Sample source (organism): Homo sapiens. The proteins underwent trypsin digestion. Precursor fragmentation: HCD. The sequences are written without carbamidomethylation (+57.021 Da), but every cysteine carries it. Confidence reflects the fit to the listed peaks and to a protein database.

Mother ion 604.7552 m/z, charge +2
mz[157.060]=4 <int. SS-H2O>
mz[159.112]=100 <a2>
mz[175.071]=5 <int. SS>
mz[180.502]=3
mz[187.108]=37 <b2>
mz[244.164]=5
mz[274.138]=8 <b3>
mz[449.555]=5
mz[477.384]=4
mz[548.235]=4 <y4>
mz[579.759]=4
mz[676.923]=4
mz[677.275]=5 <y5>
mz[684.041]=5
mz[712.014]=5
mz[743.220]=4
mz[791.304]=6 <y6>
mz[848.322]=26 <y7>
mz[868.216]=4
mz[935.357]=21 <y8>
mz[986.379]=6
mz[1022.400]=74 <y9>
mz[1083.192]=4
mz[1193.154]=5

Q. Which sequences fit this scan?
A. SVSSGNEDEER - 0.99